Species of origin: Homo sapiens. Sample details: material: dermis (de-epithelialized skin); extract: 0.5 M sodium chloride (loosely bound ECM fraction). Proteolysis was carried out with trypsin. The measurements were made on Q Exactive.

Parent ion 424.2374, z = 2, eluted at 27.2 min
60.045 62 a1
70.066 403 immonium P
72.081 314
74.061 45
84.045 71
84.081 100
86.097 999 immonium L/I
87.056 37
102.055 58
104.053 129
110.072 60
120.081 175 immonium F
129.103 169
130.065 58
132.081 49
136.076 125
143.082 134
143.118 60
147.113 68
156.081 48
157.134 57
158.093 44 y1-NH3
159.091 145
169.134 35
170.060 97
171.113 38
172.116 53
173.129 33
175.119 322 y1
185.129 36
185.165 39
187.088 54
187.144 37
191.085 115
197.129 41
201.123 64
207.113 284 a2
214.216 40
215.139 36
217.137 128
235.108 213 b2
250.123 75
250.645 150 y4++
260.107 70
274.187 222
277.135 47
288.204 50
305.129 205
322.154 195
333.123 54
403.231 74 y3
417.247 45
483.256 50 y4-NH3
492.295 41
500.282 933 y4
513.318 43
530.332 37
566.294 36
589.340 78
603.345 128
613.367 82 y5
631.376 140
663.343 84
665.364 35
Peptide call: SFLPLDR (prob. 30%); alternatively SFIPVER (prob. 30%)
Precursor neutral mass: 846.460 Da